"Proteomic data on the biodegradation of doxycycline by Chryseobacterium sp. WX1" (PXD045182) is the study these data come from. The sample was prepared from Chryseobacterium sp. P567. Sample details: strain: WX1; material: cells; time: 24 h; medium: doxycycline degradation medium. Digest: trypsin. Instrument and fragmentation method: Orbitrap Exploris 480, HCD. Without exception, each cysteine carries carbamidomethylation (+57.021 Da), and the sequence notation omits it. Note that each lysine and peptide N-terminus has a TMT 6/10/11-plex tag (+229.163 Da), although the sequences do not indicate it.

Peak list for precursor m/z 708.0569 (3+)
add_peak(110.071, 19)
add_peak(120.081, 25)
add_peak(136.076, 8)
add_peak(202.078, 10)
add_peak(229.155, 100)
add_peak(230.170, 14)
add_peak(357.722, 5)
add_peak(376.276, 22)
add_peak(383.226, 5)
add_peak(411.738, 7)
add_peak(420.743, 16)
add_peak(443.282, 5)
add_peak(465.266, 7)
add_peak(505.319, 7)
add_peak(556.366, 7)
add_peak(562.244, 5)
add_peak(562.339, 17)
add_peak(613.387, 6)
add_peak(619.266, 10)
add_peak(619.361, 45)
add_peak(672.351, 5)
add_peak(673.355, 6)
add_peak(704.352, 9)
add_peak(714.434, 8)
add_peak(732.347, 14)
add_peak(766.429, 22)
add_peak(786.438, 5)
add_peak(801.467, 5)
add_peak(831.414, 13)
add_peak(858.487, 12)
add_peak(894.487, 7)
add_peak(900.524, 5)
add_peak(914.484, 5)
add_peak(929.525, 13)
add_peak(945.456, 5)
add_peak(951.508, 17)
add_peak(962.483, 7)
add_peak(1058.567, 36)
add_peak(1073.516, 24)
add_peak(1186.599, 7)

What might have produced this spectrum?
VNIGTSGAEIGGAFGGEK
Estimated confidence: 0.99

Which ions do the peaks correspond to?
376.276 -> y1 | 505.319 -> y2 | 562.339 -> y3 | 619.361 -> y4 | 766.429 -> y5 | 894.487 -> y7 | 951.508 -> y8 | 443.282 -> b2 | 556.366 -> b3 | 613.387 -> b4 | 714.434 -> b5 | 801.467 -> b6 | 858.487 -> b7 | 929.525 -> b8 | 1058.567 -> b9 | 120.081 -> F immonium | 230.170 -> intact tag